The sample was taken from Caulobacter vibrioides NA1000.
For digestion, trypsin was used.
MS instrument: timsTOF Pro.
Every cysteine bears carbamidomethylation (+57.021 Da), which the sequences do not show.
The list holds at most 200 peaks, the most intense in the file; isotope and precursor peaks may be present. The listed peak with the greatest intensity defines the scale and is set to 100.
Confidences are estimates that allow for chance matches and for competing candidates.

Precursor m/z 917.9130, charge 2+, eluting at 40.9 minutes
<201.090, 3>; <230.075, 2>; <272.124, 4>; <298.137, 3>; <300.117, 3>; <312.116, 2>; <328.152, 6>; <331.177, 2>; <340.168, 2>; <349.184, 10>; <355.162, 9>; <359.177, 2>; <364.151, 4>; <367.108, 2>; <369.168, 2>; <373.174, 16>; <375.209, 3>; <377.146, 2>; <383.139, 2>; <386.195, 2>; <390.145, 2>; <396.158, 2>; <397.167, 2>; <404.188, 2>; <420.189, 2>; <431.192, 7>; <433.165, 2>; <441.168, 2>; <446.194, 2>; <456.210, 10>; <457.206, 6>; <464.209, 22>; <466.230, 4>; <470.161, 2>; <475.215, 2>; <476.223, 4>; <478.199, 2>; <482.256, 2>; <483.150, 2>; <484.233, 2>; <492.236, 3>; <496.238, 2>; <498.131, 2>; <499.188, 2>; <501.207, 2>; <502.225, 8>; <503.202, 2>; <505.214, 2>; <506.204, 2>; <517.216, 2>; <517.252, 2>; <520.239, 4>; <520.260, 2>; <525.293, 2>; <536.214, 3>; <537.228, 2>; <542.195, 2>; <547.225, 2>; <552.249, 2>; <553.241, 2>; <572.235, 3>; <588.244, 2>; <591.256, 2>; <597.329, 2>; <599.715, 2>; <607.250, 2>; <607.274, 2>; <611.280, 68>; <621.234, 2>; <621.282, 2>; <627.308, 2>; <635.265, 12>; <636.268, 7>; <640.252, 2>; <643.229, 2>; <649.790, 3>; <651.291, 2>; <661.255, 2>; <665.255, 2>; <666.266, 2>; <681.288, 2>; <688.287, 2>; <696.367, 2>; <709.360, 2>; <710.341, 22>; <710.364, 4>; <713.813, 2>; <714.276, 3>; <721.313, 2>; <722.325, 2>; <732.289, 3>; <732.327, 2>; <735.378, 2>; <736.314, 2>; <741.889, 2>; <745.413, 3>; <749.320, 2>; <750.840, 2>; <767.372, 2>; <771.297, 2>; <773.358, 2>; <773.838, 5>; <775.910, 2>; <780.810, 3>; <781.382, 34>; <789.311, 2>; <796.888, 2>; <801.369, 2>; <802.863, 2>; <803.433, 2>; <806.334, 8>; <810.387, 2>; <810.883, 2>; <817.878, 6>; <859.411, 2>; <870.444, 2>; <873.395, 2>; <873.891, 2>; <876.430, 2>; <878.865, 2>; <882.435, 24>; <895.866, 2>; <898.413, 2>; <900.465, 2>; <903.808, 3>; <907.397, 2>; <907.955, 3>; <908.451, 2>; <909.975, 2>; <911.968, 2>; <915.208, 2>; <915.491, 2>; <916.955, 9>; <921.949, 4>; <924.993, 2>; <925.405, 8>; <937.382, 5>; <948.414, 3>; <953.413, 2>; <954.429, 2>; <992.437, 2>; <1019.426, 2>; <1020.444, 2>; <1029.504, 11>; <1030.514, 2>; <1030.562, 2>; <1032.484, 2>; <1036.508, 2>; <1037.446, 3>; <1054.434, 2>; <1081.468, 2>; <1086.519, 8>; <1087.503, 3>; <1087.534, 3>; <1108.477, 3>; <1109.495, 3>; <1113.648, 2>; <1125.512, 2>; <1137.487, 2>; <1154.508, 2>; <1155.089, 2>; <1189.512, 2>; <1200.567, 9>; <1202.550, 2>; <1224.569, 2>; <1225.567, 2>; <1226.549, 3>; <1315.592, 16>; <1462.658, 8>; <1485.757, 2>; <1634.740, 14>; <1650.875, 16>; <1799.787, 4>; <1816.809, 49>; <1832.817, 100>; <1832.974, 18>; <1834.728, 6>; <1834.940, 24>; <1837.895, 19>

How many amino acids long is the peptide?
The peptide has 17 residues.

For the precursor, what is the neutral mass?
Computed: 1833.811 Da. Method: (m/z − 1.00728) × 2.

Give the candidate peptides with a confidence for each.
AEATFDNGFTAVFDSSR (0.99)

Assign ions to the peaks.
201.090 (b2) | 272.124 (b3) | 331.177 (y3-H2O) | 349.184 (y3) | 355.162 (b4-H2O) | 364.151 (internal-TFD) | 373.174 (b4) | 377.146 (internal-FDN) | 420.189 (internal-NGFT) | 446.194 (y4-H2O) | 464.209 (y4) | 502.225 (b5-H2O) | 520.239 (b5) | 607.274 (a6) | 611.280 (y5) | 635.265 (b6) | 636.268 (b6 M+1) | 649.790 (y12-NH3²⁺) | 710.341 (y6) | 721.313 (a7) | 732.289 (b7-NH3) | 749.320 (b7) | 773.358 (y14-H2O²⁺) | 773.838 (y14-NH3²⁺) | 781.382 (y7) | 789.311 (b8-NH3) | 806.334 (b8) | 817.878 (y15²⁺) | 873.395 (y16-H2O²⁺) | 873.891 (y16-NH3²⁺) | 882.435 (y8) | 925.405 (a9) | 953.413 (b9) | 1029.504 (y9) | 1030.514 (y9 M+1) | 1054.434 (b10) | 1086.519 (y10) | 1108.477 (b11-NH3) | 1200.567 (y11) | 1224.569 (b12) | 1225.567 (b12 M+1) | 1315.592 (y12) | 1462.658 (y13) | 1634.740 (y15)